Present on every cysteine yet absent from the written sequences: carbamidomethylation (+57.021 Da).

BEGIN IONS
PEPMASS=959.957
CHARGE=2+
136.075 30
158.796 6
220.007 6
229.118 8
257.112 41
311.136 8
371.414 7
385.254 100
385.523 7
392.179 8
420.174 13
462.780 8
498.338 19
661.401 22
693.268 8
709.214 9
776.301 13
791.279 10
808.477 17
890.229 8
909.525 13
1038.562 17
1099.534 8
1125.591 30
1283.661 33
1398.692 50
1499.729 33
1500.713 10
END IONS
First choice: [Acetyl]-VDYTDGTSETFYIPLR
Assignment confidence: fairly high, 85%
Alternatives: something unlisted, very low, 15%
Theoretical neutral mass: 1917.8996 Da | Residues the ladder does not order: V1-D2, P14-R16
Fragment annotation: [(136.075, "imm. Y"), (229.118, "a2"), (257.112, "b2"), (311.136, "internal-FY"), (385.254, "y3"), (392.179, "a3"), (420.174, "b3"), (498.338, "y4"), (661.401, "y5"), (693.268, "b6"), (776.301, "b7-H2O"), (808.477, "y6"), (909.525, "y7"), (1038.562, "y8"), (1125.591, "y9"), (1283.661, "y11"), (1398.692, "y12"), (1499.729, "y13")]

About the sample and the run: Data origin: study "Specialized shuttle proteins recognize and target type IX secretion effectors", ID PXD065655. Organism(s): Flavobacterium johnsoniae. Sample details: strain: CJ1827 (streptomycin-resistant derivative of ATCC 17061); material: cell lysate; medium: Casitone Yeast Extract (CYE); extract: anti-GFP co-immunoprecipitation after DSSO cross-linking. Digested with trypsin. MS instrument: Q Exactive Plus. Charge deconvolution was applied to those fragments whose charge was readable.